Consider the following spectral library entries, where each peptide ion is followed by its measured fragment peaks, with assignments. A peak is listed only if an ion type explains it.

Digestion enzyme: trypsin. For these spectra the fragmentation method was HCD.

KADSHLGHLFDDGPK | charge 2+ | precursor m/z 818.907
> Masse 147.112 Int. 643 [y1]
> Masse 244.166 Int. 2155 [y2]
> Masse 301.186 Int. 10000 [y3]
> Masse 315.165 Int. 1127 [b3]
> Masse 416.213 Int. 4480 [y4]
> Masse 531.240 Int. 1690 [y5]
> Masse 539.256 Int. 1351 [b5]
> Masse 652.342 Int. 1827 [b6]
> Masse 809.895 Int. 1794 [precursor-H2O++]
> Masse 985.467 Int. 6968 [y9]
> Masse 1098.560 Int. 3347 [y10]
> Masse 1336.623 Int. 2063 [b12]
Estimated probability: 99%

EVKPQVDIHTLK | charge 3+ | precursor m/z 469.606
> Masse 147.113 Int. 10000 [y1]
> Masse 198.123 Int. 2008 [int PQ-CO]
> Masse 201.123 Int. 6467 [a2]
> Masse 211.107 Int. 2605 [b2-H2O]
> Masse 226.118 Int. 8693 [int PQ]
> Masse 228.134 Int. 7876 [int QV]
> Masse 239.112 Int. 4379 [int HT]
> Masse 249.654 Int. 4863 [y4++]
> Masse 251.149 Int. 3059 [int IH]
> Masse 260.197 Int. 4703 [y2]
> Masse 297.191 Int. 1949 [y5-H2O++]
> Masse 306.197 Int. 6915 [y5++]
> Masse 325.186 Int. 1993 [int PQV]
> Masse 339.202 Int. 1166 [b3-H2O]
> Masse 352.198 Int. 3041 [int IHT]
> Masse 361.244 Int. 6895 [y3]
> Masse 366.178 Int. 1209 [int DIH]
> Masse 436.255 Int. 3464 [b4-H2O]
> Masse 440.213 Int. 6173 [int PQVD]
> Masse 453.283 Int. 6425 [int VKPQ]
> Masse 463.600 Int. 3116 [precursor-H2O+++]
> Masse 463.936 Int. 4905 [precursor-H2O+++ isotope]
> Masse 467.225 Int. 2136 [int DIHT]
> Masse 480.293 Int. 3840 [y4-H2O]
> Masse 498.303 Int. 8477 [y4]
> Masse 525.799 Int. 4353 [y9++]
> Masse 564.314 Int. 6817 [b5-H2O]
> Masse 589.846 Int. 2413 [y10++]
> Masse 611.385 Int. 4660 [y5]
> Masse 726.412 Int. 7824 [y6]
> Masse 778.410 Int. 6765 [b7-H2O]
> Masse 891.486 Int. 2255 [b8-H2O]
> Masse 936.509 Int. 2114 [y8-NH3]
Estimated probability: 99%

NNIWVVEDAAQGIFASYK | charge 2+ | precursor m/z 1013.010
> Masse 147.113 Int. 497 [y1]
> Masse 159.091 Int. 861 [imm W]
> Masse 201.098 Int. 643 [a2]
> Masse 212.067 Int. 1669 [b2-NH3]
> Masse 229.093 Int. 10000 [b2]
> Masse 258.160 Int. 751 [int WV-CO]
> Masse 272.176 Int. 294 [int IW-CO]
> Masse 286.155 Int. 764 [int WV]
> Masse 300.170 Int. 775 [int IW]
> Masse 310.176 Int. 875 [y2]
> Masse 314.182 Int. 1074 [a3]
> Masse 325.150 Int. 866 [b3-NH3]
> Masse 328.160 Int. 403 [int AAQG]
> Masse 342.177 Int. 8604 [b3]
> Masse 397.210 Int. 1392 [y3]
> Masse 399.239 Int. 311 [int IWV]
> Masse 468.248 Int. 1202 [y4]
> Masse 511.229 Int. 1032 [b4-NH3]
> Masse 528.256 Int. 3079 [b4]
> Masse 599.331 Int. 527 [a5]
> Masse 610.298 Int. 876 [b5-NH3]
> Masse 615.313 Int. 3562 [y5]
> Masse 627.325 Int. 2400 [b5]
> Masse 709.371 Int. 508 [b6-NH3]
> Masse 726.397 Int. 376 [b6]
> Masse 728.399 Int. 699 [y6]
> Masse 785.418 Int. 2722 [y7]
> Masse 896.455 Int. 667 [y8-NH3]
> Masse 913.479 Int. 1006 [y8]
> Masse 984.515 Int. 1621 [y9]
> Masse 1055.552 Int. 1572 [y10]
> Masse 1170.579 Int. 1678 [y11]
> Masse 1281.613 Int. 392 [y12-H2O]
> Masse 1299.622 Int. 3152 [y12]
> Masse 1398.692 Int. 4456 [y13]
> Masse 1497.759 Int. 2544 [y14]
> Masse 1498.762 Int. 2756 [y14 isotope]
> Masse 1683.845 Int. 2367 [y15]
> Masse 1684.838 Int. 2727 [y15 isotope]
Estimated probability: 99%

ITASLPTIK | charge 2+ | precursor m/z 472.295
> Masse 145.097 Int. 922 [int TA-CO]
> Masse 147.112 Int. 651 [y1]
> Masse 171.112 Int. 275 [int PT-CO]
> Masse 173.092 Int. 751 [int TA]
> Masse 181.097 Int. 936 [int PT-H2O]
> Masse 187.144 Int. 6611 [a2]
> Masse 197.128 Int. 2424 [b2-H2O]
> Masse 199.108 Int. 868 [int PT]
> Masse 215.139 Int. 2825 [b2]
> Masse 242.114 Int. 572 [int TAS-H2O]
> Masse 260.125 Int. 516 [int TAS]
> Masse 260.196 Int. 1075 [y2]
> Masse 268.165 Int. 592 [b3-H2O]
> Masse 294.180 Int. 1324 [int LPT-H2O]
> Masse 312.192 Int. 714 [int LPT]
> Masse 355.198 Int. 703 [b4-H2O]
> Masse 361.246 Int. 631 [y3]
> Masse 399.222 Int. 217 [int SLPT]
> Masse 440.286 Int. 1396 [y4-H2O]
> Masse 458.296 Int. 10000 [y4]
> Masse 553.372 Int. 150 [y5-H2O]
> Masse 565.336 Int. 590 [b6-H2O]
> Masse 571.382 Int. 1146 [y5]
> Masse 658.412 Int. 3074 [y6]
> Masse 711.443 Int. 546 [y7-H2O]
> Masse 729.450 Int. 8135 [y7]
> Masse 812.488 Int. 605 [y8-H2O]
> Masse 830.498 Int. 6436 [y8]
Estimated probability: 99%

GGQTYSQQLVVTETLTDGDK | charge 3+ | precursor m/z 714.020
> Masse 147.112 Int. 2233 [y1]
> Masse 173.128 Int. 1201 [int VT-CO]
> Masse 201.123 Int. 3127 [int VT]
> Masse 231.097 Int. 807 [int TE]
> Masse 243.109 Int. 983 [b3]
> Masse 319.162 Int. 4084 [y3]
> Masse 326.144 Int. 2070 [b4-H2O]
> Masse 344.156 Int. 3535 [b4]
> Masse 366.178 Int. 2754 [y7-H2O++]
> Masse 434.189 Int. 2996 [y4]
> Masse 457.242 Int. 860 [int SQQL]
> Masse 489.211 Int. 1087 [b5-H2O]
> Masse 507.220 Int. 1135 [b5]
> Masse 535.236 Int. 6167 [y5]
> Masse 648.317 Int. 3398 [y6]
> Masse 749.367 Int. 5918 [y7]
> Masse 832.366 Int. 2228 [b8-H2O]
> Masse 833.345 Int. 841 [b8-NH3]
> Masse 850.377 Int. 1203 [b8]
> Masse 878.413 Int. 4861 [y8]
> Masse 945.441 Int. 1035 [b9-H2O]
> Masse 963.449 Int. 2595 [b9]
> Masse 979.457 Int. 10000 [y9]
> Masse 1045.498 Int. 813 [b10-NH3]
> Masse 1060.513 Int. 728 [y10-H2O]
> Masse 1062.518 Int. 1260 [b10]
> Masse 1078.524 Int. 9858 [y10]
> Masse 1177.604 Int. 3179 [y11]
Estimated probability: 99%